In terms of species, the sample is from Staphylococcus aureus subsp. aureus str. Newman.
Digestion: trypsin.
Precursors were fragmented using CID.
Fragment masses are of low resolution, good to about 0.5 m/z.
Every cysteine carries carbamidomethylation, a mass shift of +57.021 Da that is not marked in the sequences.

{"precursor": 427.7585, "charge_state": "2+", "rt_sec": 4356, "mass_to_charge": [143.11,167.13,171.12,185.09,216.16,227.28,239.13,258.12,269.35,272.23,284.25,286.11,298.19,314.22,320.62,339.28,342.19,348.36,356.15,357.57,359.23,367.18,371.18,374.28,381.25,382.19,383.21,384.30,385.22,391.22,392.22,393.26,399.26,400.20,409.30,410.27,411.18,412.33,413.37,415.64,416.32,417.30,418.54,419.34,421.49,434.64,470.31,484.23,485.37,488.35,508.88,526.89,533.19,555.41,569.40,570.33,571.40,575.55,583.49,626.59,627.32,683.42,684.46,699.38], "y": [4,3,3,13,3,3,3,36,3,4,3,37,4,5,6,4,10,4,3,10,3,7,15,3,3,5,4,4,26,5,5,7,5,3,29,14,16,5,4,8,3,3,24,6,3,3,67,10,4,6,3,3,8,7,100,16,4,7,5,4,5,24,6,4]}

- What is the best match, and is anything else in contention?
  AIVVSTEK(+8.01)
Match probability: 0.90

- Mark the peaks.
  167.13 = b2-H2O | 185.09 = b2 | 286.11 = y5(2+) | 367.18 = y3-H2O | 385.22 = y3 | 418.54 = p-H2O(2+) | 470.31 = b5

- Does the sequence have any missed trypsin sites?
  Zero.

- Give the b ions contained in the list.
  b2 and b5.

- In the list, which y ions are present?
  y3 and y5.

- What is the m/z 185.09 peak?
  m/z 185.09 = b2; the first 2 residues (AI), charge 1+.